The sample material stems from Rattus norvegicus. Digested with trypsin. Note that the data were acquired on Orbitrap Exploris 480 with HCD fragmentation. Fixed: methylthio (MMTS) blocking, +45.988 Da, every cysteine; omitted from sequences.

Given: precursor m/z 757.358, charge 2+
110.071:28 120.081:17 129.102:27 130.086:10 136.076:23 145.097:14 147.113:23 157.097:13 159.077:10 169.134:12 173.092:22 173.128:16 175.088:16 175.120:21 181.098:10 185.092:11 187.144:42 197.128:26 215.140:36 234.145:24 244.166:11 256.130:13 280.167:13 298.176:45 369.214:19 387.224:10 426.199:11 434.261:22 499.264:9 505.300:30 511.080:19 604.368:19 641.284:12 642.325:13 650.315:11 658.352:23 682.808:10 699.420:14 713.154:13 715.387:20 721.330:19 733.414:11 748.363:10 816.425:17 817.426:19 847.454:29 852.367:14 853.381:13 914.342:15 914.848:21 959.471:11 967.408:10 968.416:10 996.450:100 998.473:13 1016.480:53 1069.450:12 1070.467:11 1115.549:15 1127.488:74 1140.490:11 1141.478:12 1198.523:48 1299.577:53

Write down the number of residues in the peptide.
Number of residues: 14.

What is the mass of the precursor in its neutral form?
It is 1512.701 Da, since (m/z − 1.00728) × 2 gives that value.

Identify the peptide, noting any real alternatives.
LTTAMCNEVASLSK [99%]

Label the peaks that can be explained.
129.102 = y1-H2O, 130.086 = y1-NH3, 145.097 = internal-TA-CO, 147.113 = y1, 159.077 = internal-AS, 173.092 = internal-TA, 187.144 = a2, 197.128 = b2-H2O, 215.140 = b2, 234.145 = y2, 298.176 = b3-H2O, 369.214 = b4-H2O, 387.224 = b4, 434.261 = y4, 505.300 = y5, 604.368 = y6, 641.284 = y12-H2O 2+, 733.414 = y7, 847.454 = y8, 996.450 = y9, 1127.488 = y10, 1198.523 = y11, 1299.577 = y12

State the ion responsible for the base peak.
m/z 996.450 represents y9, namely the last 9 residues (CNEVASLSK), charge 1+.

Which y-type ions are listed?
y1, y2, y4, y5, y6, y7, y8, y9, y10, y11 and y12.